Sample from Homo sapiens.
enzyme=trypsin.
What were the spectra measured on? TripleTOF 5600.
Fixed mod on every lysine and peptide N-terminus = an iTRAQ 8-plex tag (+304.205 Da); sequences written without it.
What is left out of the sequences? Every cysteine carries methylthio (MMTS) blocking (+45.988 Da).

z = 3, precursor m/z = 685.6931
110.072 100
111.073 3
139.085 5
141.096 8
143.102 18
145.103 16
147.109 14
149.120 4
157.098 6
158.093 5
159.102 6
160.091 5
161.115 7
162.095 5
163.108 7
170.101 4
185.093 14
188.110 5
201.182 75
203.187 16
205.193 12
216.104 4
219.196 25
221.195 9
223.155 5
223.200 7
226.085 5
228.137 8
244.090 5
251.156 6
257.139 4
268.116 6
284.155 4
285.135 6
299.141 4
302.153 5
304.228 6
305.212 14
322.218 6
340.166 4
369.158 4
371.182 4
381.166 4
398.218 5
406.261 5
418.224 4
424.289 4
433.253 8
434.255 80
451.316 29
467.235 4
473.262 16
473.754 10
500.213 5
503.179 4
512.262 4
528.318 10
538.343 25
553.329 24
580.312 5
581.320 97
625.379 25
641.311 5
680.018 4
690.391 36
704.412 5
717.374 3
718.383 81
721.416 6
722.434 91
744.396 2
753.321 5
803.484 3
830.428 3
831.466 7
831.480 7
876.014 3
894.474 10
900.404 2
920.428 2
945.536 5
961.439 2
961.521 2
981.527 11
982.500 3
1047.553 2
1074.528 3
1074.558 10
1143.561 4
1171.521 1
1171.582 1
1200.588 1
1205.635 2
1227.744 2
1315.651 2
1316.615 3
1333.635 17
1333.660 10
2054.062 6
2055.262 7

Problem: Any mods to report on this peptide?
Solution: No reportable modification.

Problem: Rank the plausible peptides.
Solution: EFHLNESGDPSSK - 0.99

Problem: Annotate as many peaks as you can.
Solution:
451.316 → y1
538.343 → y2
625.379 → y3
722.434 → y4
894.474 → y6
981.527 → y7
434.255 → b1
581.320 → b2
718.383 → b3
831.466 → b4
473.262 → b5(2+)
1074.558 → b6
1333.635 → b9
704.412 → y4-H2O
1143.561 → b7-H2O
1200.588 → b8-H2O
1316.615 → b9-NH3
406.261 → a1
553.329 → a2
690.391 → a3
680.018 → precursor-NH3(3+)
157.098 → int PS-CO
185.093 → int PS
244.090 → int NE
257.139 → int FH-CO
285.135 → int FH
398.218 → int FHL
512.262 → int FHLN
110.072 → immonium H
305.212 → intact tag

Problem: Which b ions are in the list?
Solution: b1, b2, b3, b4, b5, b6 and b9.